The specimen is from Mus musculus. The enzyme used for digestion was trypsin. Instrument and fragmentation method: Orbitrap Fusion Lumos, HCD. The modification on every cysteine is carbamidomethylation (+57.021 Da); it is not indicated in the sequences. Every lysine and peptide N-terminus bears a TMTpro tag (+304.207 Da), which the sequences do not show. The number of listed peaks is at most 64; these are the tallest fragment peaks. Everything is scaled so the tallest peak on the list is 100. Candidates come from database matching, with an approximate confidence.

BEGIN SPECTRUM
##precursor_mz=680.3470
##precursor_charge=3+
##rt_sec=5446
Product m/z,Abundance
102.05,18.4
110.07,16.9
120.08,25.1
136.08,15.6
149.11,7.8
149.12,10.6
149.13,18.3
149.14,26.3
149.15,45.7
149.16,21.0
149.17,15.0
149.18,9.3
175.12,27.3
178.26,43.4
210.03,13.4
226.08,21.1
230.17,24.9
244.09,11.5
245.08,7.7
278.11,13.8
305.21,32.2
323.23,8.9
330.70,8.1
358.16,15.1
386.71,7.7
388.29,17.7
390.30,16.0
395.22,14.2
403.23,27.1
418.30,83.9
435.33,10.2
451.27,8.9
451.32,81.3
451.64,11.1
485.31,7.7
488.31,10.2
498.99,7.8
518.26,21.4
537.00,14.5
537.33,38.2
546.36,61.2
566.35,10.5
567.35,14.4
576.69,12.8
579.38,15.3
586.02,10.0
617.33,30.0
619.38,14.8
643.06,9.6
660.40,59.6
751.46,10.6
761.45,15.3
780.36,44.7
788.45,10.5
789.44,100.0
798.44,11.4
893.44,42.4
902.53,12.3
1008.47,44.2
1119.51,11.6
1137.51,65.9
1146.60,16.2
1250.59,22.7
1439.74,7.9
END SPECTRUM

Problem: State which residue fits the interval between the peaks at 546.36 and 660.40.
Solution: Gap 114.04: asparagine (N), residue mass 114.04.

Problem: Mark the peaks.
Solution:
- 175.12: y(1) +R
- 403.23: y(3) +VE
- 518.26: y(4) +D
- 617.33: y(5) +V
- 780.36: y(6) +M[Dioxidation]
- 893.44: y(7) +L
- 1008.47: y(8) +D
- 1137.51: y(9) +E
- 1250.59: y(10) +I
- 418.30: b(1) +L
- 546.36: b(2) +Q
- 660.40: b(3) +N
- 789.44: b(4) +E
- 902.53: b(5) +I
- 1146.60: b(7) +ED
- 1119.51: y(9)-H2O
- 390.30: a(1)
- 761.45: a(4)
- 226.08: int(NE-H2O)
- 244.09: int(NE)
- 245.08: int(ED)
- 358.16: int(IED)
- 102.05: immonium E
- 305.21: intact tag

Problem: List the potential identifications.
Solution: LQNEIEDLM[Dioxidation]VDVER
Assignment confidence: good, 90%

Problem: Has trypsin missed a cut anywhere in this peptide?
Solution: Count: 0.

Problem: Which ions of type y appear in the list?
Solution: y1, y3, y4, y5, y6, y7, y8, y9 and y10.

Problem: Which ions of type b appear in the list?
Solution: b1, b2, b3, b4, b5 and b7.

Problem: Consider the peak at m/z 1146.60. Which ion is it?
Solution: The m/z 1146.60 peak is b(7), meaning the first 7 residues (LQNEIED), charge 1+.